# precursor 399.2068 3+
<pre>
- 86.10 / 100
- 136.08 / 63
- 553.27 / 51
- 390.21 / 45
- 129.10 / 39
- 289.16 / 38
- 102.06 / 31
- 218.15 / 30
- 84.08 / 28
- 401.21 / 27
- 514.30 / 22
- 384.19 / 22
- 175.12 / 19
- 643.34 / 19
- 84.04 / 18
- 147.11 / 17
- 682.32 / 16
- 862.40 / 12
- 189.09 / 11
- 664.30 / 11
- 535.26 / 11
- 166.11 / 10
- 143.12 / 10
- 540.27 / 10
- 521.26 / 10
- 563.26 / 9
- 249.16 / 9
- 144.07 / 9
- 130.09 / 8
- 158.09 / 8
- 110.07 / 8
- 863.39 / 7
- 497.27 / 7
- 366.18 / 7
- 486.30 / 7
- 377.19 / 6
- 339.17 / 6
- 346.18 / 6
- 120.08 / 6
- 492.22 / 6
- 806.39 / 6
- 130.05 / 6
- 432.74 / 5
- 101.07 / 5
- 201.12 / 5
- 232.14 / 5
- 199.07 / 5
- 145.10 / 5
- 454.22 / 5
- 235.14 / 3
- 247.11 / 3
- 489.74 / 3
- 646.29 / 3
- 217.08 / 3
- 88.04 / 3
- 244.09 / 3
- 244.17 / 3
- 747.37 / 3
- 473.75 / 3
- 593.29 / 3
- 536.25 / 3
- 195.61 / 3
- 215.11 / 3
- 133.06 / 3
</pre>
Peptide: KGSQIEYTGGR
Confidence in the match: confident
Lower-ranked matches: none found
Mods: none
Chemical formula: C50H82N16O18
Calculated monoisotopic mass: 1194.5993 Da
Error: -0.6 ppm
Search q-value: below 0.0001
From protein: Protein disulfide-isomerase (100121753, A0A7M7G6G1)
Position in protein: 109-119
Neutral mass: 1194.599 Da
Residues whose order the peaks leave open: K1-Q4
Annotated peaks:
<pre>
- 86.10 / 100 Imm-L/I
- 136.08 / 63 Imm-Y
- 553.27 / 51 y(5)
- 390.21 / 45 y(4)
- 129.10 / 39 unassigned
- 289.16 / 38 y(3)
- 102.06 / 31 Imm-E
- 218.15 / 30 unassigned
- 84.08 / 28 Imm-K-NH3
- 401.21 / 27 b(4)
- 514.30 / 22 b(5)
- 384.19 / 22 b(4)-NH3
- 175.12 / 19 y(1)
- 643.34 / 19 b(6)
- 84.04 / 18 Imm-E-H2O
- 147.11 / 17 unassigned
- 682.32 / 16 y(6)
- 862.40 / 12 unassigned
- 189.09 / 11 unassigned
- 664.30 / 11 y(6)-H2O
- 535.26 / 11 y(5)-H2O
- 166.11 / 10 unassigned
- 143.12 / 10 unassigned
- 540.27 / 10 unassigned
- 521.26 / 10 unassigned
- 563.26 / 9 unassigned
- 249.16 / 9 unassigned
- 144.07 / 9 unassigned
- 130.09 / 8 unassigned
- 158.09 / 8 y(1)-NH3
- 110.07 / 8 unassigned
- 863.39 / 7 unassigned
- 497.27 / 7 b(5)-NH3
- 366.18 / 7 unassigned
- 486.30 / 7 a(5)
- 377.19 / 6 unassigned
- 339.17 / 6 unassigned
- 346.18 / 6 unassigned
- 120.08 / 6 unassigned
- 492.22 / 6 unassigned
- 806.39 / 6 unassigned
- 130.05 / 6 unassigned
- 432.74 / 5 unassigned
- 101.07 / 5 Imm-Q
- 201.12 / 5 unassigned
- 232.14 / 5 y(2)
- 199.07 / 5 unassigned
- 145.10 / 5 unassigned
- 454.22 / 5 unassigned
- 235.14 / 3 unassigned
- 247.11 / 3 unassigned
- 489.74 / 3 unassigned
- 646.29 / 3 unassigned
- 217.08 / 3 unassigned
- 88.04 / 3 unassigned
- 244.09 / 3 unassigned
- 244.17 / 3 unassigned
- 747.37 / 3 unassigned
- 473.75 / 3 unassigned
- 593.29 / 3 unassigned
- 536.25 / 3 y(5)-NH3
- 195.61 / 3 y(4) 2+
- 215.11 / 3 y(2)-NH3
- 133.06 / 3 unassigned
</pre>

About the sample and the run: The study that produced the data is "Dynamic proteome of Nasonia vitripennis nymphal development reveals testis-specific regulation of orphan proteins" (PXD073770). The sample derives from Nasonia vitripennis. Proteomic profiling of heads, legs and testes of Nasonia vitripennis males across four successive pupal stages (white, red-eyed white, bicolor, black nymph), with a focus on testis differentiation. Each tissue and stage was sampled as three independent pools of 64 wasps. Protease: trypsin. Instrument for these spectra: Q Exactive HF.